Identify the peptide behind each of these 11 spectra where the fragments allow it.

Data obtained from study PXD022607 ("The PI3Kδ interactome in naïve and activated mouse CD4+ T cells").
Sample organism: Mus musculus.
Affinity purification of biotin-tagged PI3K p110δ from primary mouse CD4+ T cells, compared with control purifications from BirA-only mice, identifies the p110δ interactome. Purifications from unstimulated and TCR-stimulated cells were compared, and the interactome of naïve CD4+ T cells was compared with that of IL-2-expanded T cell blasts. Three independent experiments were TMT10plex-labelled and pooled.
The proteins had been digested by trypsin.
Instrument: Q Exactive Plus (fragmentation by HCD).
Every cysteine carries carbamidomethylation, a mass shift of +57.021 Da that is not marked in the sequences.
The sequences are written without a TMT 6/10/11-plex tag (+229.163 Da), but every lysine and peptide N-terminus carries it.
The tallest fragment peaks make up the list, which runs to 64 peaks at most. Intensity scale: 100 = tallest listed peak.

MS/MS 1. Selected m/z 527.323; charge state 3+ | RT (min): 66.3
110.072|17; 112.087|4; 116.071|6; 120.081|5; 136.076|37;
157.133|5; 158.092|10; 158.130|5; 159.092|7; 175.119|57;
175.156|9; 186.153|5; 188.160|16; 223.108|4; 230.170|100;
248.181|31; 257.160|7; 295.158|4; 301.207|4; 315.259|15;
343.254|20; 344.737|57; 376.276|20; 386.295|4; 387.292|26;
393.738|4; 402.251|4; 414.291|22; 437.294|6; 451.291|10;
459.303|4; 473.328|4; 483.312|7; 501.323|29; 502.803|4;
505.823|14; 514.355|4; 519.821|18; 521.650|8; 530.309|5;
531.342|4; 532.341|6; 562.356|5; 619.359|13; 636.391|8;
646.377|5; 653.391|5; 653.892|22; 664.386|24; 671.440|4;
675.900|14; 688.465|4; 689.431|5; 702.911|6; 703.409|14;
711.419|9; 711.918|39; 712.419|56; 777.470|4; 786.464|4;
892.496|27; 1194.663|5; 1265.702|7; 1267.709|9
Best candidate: unknown

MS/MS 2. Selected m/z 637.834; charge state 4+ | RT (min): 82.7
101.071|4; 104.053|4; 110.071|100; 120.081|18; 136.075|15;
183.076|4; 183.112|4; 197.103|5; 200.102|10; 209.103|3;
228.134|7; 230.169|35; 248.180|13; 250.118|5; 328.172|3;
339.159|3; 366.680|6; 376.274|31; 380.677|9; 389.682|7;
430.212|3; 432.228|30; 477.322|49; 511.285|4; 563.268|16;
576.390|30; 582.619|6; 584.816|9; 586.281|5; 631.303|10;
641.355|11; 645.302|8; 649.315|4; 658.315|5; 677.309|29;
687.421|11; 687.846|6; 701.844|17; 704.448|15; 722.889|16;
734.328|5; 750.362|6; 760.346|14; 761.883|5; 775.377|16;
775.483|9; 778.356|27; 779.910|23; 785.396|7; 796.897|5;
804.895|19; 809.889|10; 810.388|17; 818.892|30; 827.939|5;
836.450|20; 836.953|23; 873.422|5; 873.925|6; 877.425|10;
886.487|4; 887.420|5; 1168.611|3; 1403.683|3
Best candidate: not identified

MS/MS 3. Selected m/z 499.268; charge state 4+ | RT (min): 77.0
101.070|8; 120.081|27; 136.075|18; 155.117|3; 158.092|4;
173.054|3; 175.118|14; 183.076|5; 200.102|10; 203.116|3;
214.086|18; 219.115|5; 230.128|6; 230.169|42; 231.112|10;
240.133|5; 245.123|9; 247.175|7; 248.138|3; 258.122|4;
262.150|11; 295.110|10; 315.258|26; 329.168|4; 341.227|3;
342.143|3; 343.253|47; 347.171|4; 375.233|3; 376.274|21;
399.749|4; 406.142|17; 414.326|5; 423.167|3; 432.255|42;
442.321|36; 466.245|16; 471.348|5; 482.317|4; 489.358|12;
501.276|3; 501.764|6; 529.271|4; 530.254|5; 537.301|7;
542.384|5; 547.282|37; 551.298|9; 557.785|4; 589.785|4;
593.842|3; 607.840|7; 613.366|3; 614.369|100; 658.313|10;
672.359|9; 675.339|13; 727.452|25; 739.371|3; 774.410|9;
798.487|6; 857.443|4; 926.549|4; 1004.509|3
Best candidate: IVGDLAQFM[Oxidation]VQN[Deamidated]GLSR (confidence 0.99)
Mods: oxidation on M9 and deamidation on N12
Backbone bonds with an ion: 13 of 15
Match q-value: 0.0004
Peaks accounted for:
immonium Q 101.070
immonium F 120.081
y1-NH3 158.092
internal GD 173.054
y1 175.118
internal AQ 200.102
cleaved tag 230.169
y2-NH3 245.123
y2 262.150
internal FM[Oxidation] 295.110
a1 315.258
y6-H2O²⁺ 329.168
b1 343.253
internal AQF 347.171
y3 375.233
a2 414.326
internal QFM[Oxidation] 423.167
y4 432.255
b2 442.321
a3 471.348
y5-H2O 529.271
y5-NH3 530.254
y5 547.282
y10-H2O²⁺ 589.785
b4 614.369
y6-NH3 658.313
y6 675.339
b5 727.452
y7 774.410
b6 798.487
y8-CH4SO 857.443
b7 926.549
y9-CH4SO 1004.509

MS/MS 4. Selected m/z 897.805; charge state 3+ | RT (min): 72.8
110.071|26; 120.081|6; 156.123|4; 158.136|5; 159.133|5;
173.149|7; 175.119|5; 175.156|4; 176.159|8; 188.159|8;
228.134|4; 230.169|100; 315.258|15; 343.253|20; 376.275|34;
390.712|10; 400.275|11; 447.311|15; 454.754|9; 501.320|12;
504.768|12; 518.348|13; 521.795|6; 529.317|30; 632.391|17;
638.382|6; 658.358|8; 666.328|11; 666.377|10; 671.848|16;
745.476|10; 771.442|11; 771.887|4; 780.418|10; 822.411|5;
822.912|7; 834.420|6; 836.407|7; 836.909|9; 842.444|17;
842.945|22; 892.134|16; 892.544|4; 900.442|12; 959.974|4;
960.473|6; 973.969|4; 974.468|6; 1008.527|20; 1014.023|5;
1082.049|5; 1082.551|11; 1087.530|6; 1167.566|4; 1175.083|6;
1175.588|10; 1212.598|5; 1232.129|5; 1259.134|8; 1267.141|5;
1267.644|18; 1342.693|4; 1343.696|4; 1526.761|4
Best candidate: LGEHNIDVLEGNEQFINAAK with a sodium ion in place of a proton (+21.982 Da); the site is not settled (confidence 0.90)
Taxon: Sus scrofa
Peaks accounted for:
immonium H 110.071
immonium F 120.081
internal NI 228.134
cleaved tag 230.169
a1 315.258
b1 343.253
y1 376.275
b5²⁺ 390.712
b2 400.275
y2 447.311
a3 501.320
b7²⁺ 504.768
y3 518.348
b3 529.317
y4 632.391
a4 638.382
b4 666.377
y10²⁺ 671.848
y5 745.476
b5 780.418
b13²⁺ 836.407
b13²⁺+i 836.909
y13²⁺ 842.444
y13²⁺+i 842.945
precursor-NH3³⁺ 892.134
y6 892.544
b14²⁺ 900.442
b15²⁺ 973.969
b15²⁺+i 974.468
b7 1008.527
y17²⁺ 1082.049
y17²⁺+i 1082.551
b17²⁺ 1087.530
y19²⁺ 1175.083
y19²⁺+i 1175.588
y10 1342.693
y10+i 1343.696

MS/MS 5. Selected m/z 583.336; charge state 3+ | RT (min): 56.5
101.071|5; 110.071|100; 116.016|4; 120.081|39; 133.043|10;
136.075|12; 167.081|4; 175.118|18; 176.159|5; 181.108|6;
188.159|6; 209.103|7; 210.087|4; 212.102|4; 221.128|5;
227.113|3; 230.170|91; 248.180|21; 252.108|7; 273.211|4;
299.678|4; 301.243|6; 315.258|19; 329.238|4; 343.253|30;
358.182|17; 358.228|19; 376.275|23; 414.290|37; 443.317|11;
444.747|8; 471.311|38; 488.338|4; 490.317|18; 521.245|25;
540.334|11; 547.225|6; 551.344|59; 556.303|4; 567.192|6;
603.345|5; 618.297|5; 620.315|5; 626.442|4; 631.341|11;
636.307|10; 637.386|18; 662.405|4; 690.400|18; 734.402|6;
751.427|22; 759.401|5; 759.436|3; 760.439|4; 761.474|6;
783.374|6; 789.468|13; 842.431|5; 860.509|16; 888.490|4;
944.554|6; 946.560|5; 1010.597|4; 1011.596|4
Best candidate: IAP[Oxidation]YVAHNFNK (confidence 0.75); or something else (confidence 0.25)
Peaks accounted for:
immonium H 110.071
immonium F 120.081
immonium Y 136.075
internal AH-CO 181.108
internal AH 209.103
cleaved tag 230.170
internal HN 252.108
a1 315.258
b1 343.253
y1 376.275
b2 414.290
y5²⁺ 444.747
y2 490.317
b8²⁺ 556.303
y3 637.386
a4 662.405
b4 690.400
y4-NH3 734.402
y4 751.427
a5 761.474
b5 789.468
b6 860.509
y5 888.490

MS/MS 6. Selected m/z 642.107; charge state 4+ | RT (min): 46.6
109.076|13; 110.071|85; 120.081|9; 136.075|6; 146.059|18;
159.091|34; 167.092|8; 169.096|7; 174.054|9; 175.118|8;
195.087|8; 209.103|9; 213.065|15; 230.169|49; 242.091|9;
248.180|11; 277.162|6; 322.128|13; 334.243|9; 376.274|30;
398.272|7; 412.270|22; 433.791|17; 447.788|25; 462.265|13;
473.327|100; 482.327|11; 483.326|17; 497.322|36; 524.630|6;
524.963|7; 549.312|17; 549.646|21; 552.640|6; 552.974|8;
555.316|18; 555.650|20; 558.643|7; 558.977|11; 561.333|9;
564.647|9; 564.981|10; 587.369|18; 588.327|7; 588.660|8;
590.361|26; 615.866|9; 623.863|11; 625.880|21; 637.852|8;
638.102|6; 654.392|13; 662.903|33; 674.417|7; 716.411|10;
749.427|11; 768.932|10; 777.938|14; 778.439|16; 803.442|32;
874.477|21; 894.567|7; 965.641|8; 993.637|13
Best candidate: RIPVQAVWAGW[Trp->Kynurenin]GHASENPK (confidence 0.90)
Mods: oxidation to kynurenine on W11
Backbone bonds with an ion: 14 of 18
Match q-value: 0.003
Peaks accounted for:
immonium H 110.071
immonium W 159.091
internal GH-CO 167.092
internal GH 195.087
internal HA 209.103
cleaved tag 230.169
y1 376.274
b5²⁺ 412.270
b6²⁺ 447.788
y2 473.327
b2-NH3 482.327
b7²⁺ 497.322
b13³⁺ 564.647
b13³⁺+i 564.981
y3 587.369
b14³⁺ 588.327
b14³⁺+i 588.660
b8²⁺ 590.361
b9²⁺ 625.880
precursor-NH3⁴⁺ 637.852
precursor-NH3⁴⁺+i 638.102
b10²⁺ 654.392
y4 716.411
b11²⁺ 749.427
b12-H2O²⁺ 768.932
b12²⁺ 777.938
b12²⁺+i 778.439
y5 803.442
y6 874.477
b6 894.567
a7 965.641
b7 993.637

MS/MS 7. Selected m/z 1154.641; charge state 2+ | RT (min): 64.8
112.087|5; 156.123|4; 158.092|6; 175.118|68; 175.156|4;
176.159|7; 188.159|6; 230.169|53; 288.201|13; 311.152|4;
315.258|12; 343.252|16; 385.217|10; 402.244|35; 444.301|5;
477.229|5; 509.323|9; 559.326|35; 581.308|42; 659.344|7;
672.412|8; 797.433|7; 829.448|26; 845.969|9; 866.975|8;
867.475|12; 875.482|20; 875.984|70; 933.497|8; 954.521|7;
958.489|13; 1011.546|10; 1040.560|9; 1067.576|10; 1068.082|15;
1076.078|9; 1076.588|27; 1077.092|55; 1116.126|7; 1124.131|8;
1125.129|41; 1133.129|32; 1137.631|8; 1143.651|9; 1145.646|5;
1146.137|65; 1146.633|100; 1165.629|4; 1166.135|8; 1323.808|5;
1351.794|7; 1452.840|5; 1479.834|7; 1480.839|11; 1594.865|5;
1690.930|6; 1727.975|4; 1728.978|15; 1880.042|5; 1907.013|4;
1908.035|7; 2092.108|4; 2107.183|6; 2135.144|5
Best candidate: ITDIIGKEEGLGAENLR, carrying a sodium ion in place of a proton (+21.982 Da) at an undetermined site (confidence 0.90)
Taxon: Mus musculus
Peaks accounted for:
immonium R-NH3 112.087
y1-NH3 158.092
y1 175.118
cleaved tag 230.169
y2 288.201
a1 315.258
b1 343.252
y3-NH3 385.217
y3 402.244
b2 444.301
b3 559.326
y6 659.344
b4 672.412
y8 829.448
y14-NH3²⁺ 866.975
y14-NH3²⁺+i 867.475
y14²⁺ 875.482
y9 958.489
precursor-H2O²⁺ 1145.646
precursor-NH3²⁺ 1146.137
precursor-NH3²⁺+i 1146.633
b9 1479.834
b9+i 1480.839

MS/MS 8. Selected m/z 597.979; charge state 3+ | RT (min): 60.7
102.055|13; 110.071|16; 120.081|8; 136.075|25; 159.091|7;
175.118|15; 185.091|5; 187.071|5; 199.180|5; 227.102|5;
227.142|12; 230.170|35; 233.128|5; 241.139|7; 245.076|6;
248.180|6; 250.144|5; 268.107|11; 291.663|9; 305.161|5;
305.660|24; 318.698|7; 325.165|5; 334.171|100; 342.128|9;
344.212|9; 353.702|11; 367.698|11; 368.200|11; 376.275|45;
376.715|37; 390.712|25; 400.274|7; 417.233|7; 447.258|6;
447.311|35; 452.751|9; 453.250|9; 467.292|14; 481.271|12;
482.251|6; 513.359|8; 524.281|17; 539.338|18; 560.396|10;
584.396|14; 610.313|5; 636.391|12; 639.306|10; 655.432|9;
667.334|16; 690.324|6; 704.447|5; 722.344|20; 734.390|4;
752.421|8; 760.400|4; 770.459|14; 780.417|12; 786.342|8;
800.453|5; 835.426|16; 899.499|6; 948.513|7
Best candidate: NHQ[Deamidated]GLLLM[Oxidation]DTTFR (confidence 0.98)
Mods: deamidation on Q3 and oxidation on M8
Backbone bonds with an ion: 10 of 12
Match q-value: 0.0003
Peaks accounted for:
immonium H 110.071
immonium F 120.081
y1 175.118
cleaved tag 230.170
b2²⁺ 241.139
y2-NH3 305.161
b3²⁺ 305.660
b4-H2O²⁺ 325.165
b4²⁺ 334.171
b1 344.212
b5²⁺ 390.712
b6²⁺ 447.258
b2 481.271
y4 524.281
b3 610.313
y5 639.306
b4 667.334
y6-CH4SO 722.344
a5 752.421
b5 780.417
y6 786.342
y7-CH4SO 835.426
y8-CH4SO 948.513

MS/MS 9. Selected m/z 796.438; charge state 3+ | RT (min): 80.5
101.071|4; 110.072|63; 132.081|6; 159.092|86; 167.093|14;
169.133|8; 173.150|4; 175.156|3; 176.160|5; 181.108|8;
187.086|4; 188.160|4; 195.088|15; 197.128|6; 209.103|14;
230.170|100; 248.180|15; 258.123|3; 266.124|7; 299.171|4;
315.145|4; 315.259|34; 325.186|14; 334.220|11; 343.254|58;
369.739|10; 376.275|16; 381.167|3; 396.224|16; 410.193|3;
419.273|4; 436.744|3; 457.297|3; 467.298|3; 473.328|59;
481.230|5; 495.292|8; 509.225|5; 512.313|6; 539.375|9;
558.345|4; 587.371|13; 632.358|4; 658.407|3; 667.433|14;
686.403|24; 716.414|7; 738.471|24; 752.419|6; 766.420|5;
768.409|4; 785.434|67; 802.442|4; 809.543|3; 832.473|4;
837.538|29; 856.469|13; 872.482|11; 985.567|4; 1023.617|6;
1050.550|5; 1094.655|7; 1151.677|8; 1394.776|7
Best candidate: IPVQAVWAGWGHAS[Dehydrated]ENPK (confidence 0.90)
Mods: dehydration on S14
Backbone bonds with an ion: 16 of 17
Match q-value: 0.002
Peaks accounted for:
immonium Q 101.071
immonium H 110.072
immonium W 159.092
internal GH-CO 167.093
internal PV-CO 169.133
internal HA-CO 181.108
internal GH 195.088
internal PV 197.128
internal HA 209.103
cleaved tag 230.170
internal WA 258.123
internal GHA 266.124
internal VQA 299.171
internal WAG 315.145
a1 315.259
internal PVQ 325.186
b1 343.254
y1 376.275
internal WGH 381.167
internal PVQA 396.224
y2 473.328
internal PVQAV 495.292
b3 539.375
y3 587.371
b4 667.433
y4 716.414
b5 738.471
b12²⁺ 766.420
y5-NH3 768.409
y5 785.434
a6 809.543
b6 837.538
y6 856.469
b7 1023.617
y8 1050.550
b8 1094.655
b9 1151.677
b11 1394.776

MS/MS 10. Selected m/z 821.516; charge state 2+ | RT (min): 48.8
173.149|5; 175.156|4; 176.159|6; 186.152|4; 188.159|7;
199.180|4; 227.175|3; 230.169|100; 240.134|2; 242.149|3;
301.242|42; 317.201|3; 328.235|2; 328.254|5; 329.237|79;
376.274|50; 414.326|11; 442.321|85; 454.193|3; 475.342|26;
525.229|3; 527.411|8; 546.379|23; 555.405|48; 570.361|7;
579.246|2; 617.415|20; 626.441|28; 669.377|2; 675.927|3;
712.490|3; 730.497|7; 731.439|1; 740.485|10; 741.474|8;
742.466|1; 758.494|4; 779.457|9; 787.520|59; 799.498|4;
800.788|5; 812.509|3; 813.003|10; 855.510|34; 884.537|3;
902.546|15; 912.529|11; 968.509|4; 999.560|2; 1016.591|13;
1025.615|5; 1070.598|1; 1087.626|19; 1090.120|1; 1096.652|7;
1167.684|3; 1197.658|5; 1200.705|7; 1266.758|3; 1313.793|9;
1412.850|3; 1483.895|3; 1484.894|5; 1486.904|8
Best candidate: VLIANN[Deamidated]GIAAVK (confidence 0.99)
Mods: deamidation on N6
Backbone bonds with an ion: 11 of 11
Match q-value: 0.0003
Peaks accounted for:
internal LI-CO 199.180
internal LI 227.175
cleaved tag 230.169
internal GIA 242.149
a1 301.242
b1 329.237
y1 376.274
a2 414.326
b2 442.321
y2 475.342
a3 527.411
y3 546.379
b3 555.405
y4 617.415
b4 626.441
a5 712.490
y5 730.497
b5 740.485
y6 787.520
precursor-H2O²⁺ 812.509
precursor-NH3²⁺ 813.003
b6 855.510
a7 884.537
y7 902.546
b7 912.529
y8-NH3 999.560
y8 1016.591
b8 1025.615
y9-NH3 1070.598
y9 1087.626
b9 1096.652
b10 1167.684
y10 1200.705
b11 1266.758
y11 1313.793

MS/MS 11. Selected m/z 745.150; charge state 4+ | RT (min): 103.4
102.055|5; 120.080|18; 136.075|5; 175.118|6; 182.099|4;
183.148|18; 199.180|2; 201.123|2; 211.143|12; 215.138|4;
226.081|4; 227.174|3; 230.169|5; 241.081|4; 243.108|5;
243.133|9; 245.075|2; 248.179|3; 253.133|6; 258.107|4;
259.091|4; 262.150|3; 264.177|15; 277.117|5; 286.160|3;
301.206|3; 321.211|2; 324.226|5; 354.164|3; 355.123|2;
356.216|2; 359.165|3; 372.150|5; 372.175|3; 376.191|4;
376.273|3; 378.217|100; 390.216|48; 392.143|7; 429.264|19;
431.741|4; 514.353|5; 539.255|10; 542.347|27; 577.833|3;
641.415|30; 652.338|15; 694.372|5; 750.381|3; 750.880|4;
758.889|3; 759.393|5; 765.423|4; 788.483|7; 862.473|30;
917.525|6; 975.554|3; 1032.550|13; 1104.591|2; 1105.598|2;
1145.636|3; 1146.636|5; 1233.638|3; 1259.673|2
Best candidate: AQIVFEDLNQELLEELPILYNSR via the M+2 peak (confidence 0.98)
Mods: only the fixed ones
Backbone bonds with an ion: 19 of 22
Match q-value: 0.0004
Taxon: Mus musculus
Peaks accounted for:
immonium E 102.055
immonium F 120.080
immonium Y 136.075
y1 175.118
internal LP-CO 183.148
internal LL-CO 199.180
internal LP 211.143
internal EL-CO 215.138
internal LL 227.174
cleaved tag 230.169
internal EE-H2O 241.081
internal NQ 243.108
internal EL 243.133
internal ED 245.075
internal QE 258.107
internal EE 259.091
y2 262.150
internal FE 277.117
b1 301.206
internal LPI 324.226
internal LEE-H2O 354.164
internal ELL 356.216
y3-NH3 359.165
internal NQE 372.150
internal LEE 372.175
y3 376.191
internal FED 392.143
b2 429.264
y7²⁺ 431.741
a3 514.353
y4 539.255
b3 542.347
b4 641.415
y5 652.338
y6 765.423
b5 788.483
y7 862.473
b6 917.525
y8 975.554
b7 1032.550
y9 1104.591
y9+i 1105.598
b8 1145.636
b8+i 1146.636
y10 1233.638
b9 1259.673